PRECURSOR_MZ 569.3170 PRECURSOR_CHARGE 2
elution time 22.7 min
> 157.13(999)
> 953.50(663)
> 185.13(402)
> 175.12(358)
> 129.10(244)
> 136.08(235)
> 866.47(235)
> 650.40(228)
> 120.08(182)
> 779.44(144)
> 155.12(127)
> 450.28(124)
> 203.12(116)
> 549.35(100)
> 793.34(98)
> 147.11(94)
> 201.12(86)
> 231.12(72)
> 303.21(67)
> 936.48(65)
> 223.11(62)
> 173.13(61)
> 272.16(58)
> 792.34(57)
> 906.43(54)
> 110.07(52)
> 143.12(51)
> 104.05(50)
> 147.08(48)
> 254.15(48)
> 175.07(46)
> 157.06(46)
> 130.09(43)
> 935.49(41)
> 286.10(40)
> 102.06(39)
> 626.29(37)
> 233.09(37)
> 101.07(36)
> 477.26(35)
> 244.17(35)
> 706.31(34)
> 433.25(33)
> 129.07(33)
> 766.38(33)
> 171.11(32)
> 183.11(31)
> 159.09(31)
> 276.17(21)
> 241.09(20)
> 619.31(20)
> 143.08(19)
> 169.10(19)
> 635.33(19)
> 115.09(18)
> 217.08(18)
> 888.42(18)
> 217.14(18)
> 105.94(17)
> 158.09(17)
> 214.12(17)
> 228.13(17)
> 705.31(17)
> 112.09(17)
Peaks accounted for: 175.12 y1 +R, 303.21 y2 +K, 450.28 y3 +F, 549.35 y4 +V, 650.40 y5 +T, 779.44 y6 +E, 866.47 y7 +S, 953.50 y8 +S, 477.26 y8²⁺, 185.13 b2 +AL, 272.16 b3 +S, 158.09 y1-NH3, 433.25 y3-NH3, 935.49 y8-H2O, 936.48 y8-NH3, 254.15 b3-H2O, 157.13 a2, 244.17 a3, 147.08 int. SS-CO, 157.06 int. SS-H2O, 173.13 int. LS-CO, 175.07 int. SS, 183.11 int. LS-H2O, 201.12 int. LS, 217.08 int. SE, 276.17 int. FK, 102.06 imm. E, 112.09 imm. R-NH3, 120.08 imm. F
Match: ALSSETVFKR [99%]
Share of listed intensity explained: 69%
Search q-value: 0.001
Precursor neutral mass: 1136.619 Da

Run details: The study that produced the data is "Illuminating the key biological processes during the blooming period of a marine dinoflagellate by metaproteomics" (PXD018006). The sample under study is from Prorocentrum donghaiense. The sample: material: cells (field phytoplankton); setting: coastal sea, dinoflagellate bloom area; extract: tryptic peptides, high-pH reversed-phase fraction. The sample was digested using trypsin. The instrument in this experiment was Q Exactive HF; ions were fragmented by HCD.